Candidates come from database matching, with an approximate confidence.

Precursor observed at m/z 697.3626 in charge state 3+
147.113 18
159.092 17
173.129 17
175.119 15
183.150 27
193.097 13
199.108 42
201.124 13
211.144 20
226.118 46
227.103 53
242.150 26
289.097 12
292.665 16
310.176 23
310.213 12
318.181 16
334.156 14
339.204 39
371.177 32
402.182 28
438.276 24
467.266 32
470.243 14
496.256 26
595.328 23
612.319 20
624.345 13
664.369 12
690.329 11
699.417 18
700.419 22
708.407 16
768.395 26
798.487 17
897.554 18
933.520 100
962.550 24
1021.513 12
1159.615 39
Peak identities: y1 = 147.11 | y2 = 310.18 | y3 = 496.26 | y4 = 595.33 | y5 = 708.41 | y7 = 933.52 | y7^2+ = 467.27 | y9 = 1159.62 | b2 = 242.15 | b3 = 402.18 | b5 = 612.32 | internal PI-CO = 183.15 | internal PE-CO = 199.11 | internal PI = 211.14 | internal PQ = 226.12 | internal PE = 227.10 | internal QC[Carbamidomethyl] = 289.10 | internal PIV = 310.21 | internal PQI = 339.20 | internal C[Carbamidomethyl]PI = 371.18 | internal C[Carbamidomethyl]PIV = 470.24 | internal PEPQIV = 664.37 | Imm-W = 159.09
Proposed peptide: IQC[Carbamidomethyl]PIVGYPEPQIVWYK - confident
Modifications: carbamidomethylation on C3
Formula: C100H148N22O25S
Monoisotopic mass: 2089.0707 Da
Matched intensity: 70%
Cleavages seen: 10 of 16
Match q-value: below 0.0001
Measured neutral mass: 2089.066 Da
Residues whose order the peaks leave open: I1-Q2, P4-I5, V6-Y8, P9-E10, P11-Q12

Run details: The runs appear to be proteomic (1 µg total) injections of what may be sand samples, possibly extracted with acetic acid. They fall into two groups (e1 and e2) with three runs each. Proteolysis: trypsin. Fragmentation | HCD.